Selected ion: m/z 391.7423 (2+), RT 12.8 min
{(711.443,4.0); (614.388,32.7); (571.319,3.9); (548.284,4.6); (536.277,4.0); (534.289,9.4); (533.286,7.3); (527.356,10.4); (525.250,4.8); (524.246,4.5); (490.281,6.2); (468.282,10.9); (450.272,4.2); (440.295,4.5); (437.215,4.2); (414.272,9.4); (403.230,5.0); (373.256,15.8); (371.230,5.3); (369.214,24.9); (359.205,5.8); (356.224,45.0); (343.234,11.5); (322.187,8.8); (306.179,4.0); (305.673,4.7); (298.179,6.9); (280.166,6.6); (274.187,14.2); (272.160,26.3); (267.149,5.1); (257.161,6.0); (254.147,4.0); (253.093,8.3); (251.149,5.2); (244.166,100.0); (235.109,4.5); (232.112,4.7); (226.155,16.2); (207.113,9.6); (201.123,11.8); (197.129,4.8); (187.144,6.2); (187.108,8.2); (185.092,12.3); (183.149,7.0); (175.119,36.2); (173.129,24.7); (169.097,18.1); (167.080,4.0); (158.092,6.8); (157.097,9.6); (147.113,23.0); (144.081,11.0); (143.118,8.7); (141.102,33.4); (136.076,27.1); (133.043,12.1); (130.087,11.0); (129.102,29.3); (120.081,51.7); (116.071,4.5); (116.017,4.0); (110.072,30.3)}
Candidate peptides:
- APSLAVPK (confident, 99%)
Molecular formula: C36H63N9O10 | Share of listed intensity explained: 47% | Species: Saccharomyces cerevisiae | Precursor neutral mass: 781.470 Da | Termini: one end was not made by the enzyme | Order not shown by the fragments: none
Fragment ions: 129.102 y1-18, 130.087 y1-17, 141.102 a2, 147.113 y1, 169.097 b2, 226.155 y2-18, 244.166 y2, 272.160 internal SLA, 343.234 y3, 356.224 y7^2+, 369.214 b4, 371.230 internal SLAV, 414.272 y4, 468.282 internal PSLAV, 527.356 y5, 614.388 y6, 711.443 y7

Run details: The specimen is from Saccharomyces cerevisiae. Protease: trypsin. Mass spectrometer Q Exactive HF, fragmentation HCD.